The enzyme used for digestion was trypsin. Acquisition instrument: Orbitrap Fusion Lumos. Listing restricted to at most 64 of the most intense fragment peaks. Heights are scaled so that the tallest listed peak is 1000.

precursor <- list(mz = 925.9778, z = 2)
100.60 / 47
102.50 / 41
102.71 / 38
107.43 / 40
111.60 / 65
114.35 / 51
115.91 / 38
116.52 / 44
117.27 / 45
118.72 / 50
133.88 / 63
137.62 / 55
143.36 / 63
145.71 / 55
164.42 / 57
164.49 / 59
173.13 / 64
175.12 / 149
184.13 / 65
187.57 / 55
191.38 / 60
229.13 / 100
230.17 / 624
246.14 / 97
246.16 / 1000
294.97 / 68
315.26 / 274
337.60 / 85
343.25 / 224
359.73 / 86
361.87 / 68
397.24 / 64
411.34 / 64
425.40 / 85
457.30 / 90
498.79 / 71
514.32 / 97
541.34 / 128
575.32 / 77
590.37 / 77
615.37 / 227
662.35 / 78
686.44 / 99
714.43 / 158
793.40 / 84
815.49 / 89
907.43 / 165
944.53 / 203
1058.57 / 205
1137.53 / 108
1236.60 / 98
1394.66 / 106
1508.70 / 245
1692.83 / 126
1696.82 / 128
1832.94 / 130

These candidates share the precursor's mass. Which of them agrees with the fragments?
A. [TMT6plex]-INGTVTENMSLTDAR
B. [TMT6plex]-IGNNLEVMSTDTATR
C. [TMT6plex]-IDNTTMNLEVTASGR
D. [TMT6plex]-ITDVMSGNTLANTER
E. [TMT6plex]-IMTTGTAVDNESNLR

A = [TMT6plex]-INGTVTENMSLTDAR. Matched ions (b and y): 17 for A, 4 for B, 3 for C, 3 for D and 3 for E.

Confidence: firm, 99%
Marked peaks:
- y1, 175.12
- y2-NH3, 229.13
- tag ion, 230.17
- y2, 246.16
- a1, 315.26
- b1, 343.25
- b2, 457.30
- b3, 514.32
- y5, 575.32
- b4, 615.37
- y6, 662.35
- a5, 686.44
- b5, 714.43
- b6, 815.49
- y8, 907.43
- b7, 944.53
- b8, 1058.57
- y10, 1137.53
- y11, 1236.60
- y13, 1394.66
- y14, 1508.70